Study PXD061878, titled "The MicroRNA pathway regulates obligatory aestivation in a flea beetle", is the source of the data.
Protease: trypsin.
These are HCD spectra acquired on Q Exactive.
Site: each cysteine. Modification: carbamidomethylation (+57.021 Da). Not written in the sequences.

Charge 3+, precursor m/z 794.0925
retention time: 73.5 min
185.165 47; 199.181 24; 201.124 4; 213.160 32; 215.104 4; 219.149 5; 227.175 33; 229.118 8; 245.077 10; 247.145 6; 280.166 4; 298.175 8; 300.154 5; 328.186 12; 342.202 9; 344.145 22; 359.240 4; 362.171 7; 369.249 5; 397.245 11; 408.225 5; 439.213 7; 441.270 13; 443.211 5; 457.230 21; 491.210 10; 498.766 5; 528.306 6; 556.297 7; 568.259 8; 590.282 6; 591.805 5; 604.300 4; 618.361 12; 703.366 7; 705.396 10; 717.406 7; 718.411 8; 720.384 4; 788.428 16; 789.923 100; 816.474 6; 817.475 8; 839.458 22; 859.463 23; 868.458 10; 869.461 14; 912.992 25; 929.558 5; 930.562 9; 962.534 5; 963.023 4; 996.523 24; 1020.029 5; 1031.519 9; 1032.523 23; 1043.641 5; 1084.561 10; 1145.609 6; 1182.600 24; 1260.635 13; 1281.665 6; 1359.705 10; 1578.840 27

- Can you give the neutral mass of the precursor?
  It is 2379.256 Da, since (m/z − 1.00728) × 3 gives that value.

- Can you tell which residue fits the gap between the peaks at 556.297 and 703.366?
  The residue matching the gap of 147.069 is phenylalanine (F), residue mass 147.068.

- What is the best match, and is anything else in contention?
  LVEDVFVPSLVWHAGATAEAIR
Match confidence: near certain, 99%

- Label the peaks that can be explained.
  185.165 [a2] | 201.124 [int(SL)] | 213.160 [b2] | 215.104 [int(DV)] | 219.149 [int(VF-CO)] | 229.118 [int(VE)] | 245.077 [int(ED)] | 247.145 [int(VF)] | 280.166 [y5++] | 298.175 [int(PSL)] | 342.202 [b3] | 344.145 [int(VED)] | 359.240 [y3] | 362.171 [int(DVF)] | 397.245 [int(VPSL)] | 443.211 [int(VEDV)] | 457.230 [b4] | 498.766 [y10++] | 528.306 [a5] | 556.297 [b5] | 591.805 [y11++] | 703.366 [b6] | 720.384 [int(PSLVWH)] | 788.428 [y8] | 789.923 [y15++] | 839.458 [y16++] | 859.463 [y9] | 912.992 [y17++] | 962.534 [y18++] | 996.523 [y10] | 1084.561 [y20++] | 1182.600 [y11] | 1281.665 [y12] | 1578.840 [y15]

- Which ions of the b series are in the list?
  b2, b3, b4, b5 and b6.

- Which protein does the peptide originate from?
  HEAT repeat-containing protein 2 (PSYICH_LOCUS1800, A0A9P0CL21), residues 640 to 661.

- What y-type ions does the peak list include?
  y3, y5, y8, y9, y10, y11, y12, y15, y16, y17, y18 and y20.